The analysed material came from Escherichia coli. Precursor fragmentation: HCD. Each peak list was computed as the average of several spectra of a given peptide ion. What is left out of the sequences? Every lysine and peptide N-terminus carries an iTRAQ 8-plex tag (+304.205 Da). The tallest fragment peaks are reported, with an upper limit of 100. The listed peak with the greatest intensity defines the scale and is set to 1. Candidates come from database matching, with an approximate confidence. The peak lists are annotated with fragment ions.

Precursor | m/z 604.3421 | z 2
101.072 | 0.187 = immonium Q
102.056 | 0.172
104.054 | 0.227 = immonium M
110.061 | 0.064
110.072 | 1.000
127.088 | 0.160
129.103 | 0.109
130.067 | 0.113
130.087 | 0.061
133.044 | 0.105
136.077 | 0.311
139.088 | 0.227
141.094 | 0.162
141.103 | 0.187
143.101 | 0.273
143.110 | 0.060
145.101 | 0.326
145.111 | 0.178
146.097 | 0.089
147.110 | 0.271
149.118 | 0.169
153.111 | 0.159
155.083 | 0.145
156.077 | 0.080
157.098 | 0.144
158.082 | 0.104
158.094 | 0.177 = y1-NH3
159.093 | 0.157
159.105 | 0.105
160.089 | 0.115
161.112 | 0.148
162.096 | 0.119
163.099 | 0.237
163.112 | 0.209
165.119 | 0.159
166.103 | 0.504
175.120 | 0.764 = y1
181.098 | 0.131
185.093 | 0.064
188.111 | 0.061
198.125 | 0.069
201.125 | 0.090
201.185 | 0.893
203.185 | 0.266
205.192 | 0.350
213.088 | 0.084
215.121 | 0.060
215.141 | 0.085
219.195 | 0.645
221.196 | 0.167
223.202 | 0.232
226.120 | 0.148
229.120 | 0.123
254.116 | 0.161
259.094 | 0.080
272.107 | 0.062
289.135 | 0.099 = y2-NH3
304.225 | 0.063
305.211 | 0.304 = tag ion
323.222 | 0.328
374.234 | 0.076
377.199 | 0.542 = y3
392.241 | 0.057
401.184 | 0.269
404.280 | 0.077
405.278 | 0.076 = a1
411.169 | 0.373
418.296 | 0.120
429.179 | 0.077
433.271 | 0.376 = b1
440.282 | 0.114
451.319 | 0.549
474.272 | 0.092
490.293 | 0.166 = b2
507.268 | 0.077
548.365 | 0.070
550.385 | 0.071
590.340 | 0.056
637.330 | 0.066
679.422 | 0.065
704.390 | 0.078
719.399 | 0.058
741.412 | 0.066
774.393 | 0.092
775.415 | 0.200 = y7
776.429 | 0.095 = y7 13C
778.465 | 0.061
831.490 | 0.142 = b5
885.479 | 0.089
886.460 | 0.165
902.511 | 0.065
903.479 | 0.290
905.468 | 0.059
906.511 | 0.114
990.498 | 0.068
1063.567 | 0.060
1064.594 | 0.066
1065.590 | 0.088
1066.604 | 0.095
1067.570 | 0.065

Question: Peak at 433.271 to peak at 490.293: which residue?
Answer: That is a gap of 57.022, so it matches glycine (G) (residue mass 57.021).

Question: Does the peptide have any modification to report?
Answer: No, there is none to report.

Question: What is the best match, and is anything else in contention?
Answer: QGLLDAMR, probability 0.99

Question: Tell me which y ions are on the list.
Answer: y1, y3 and y7.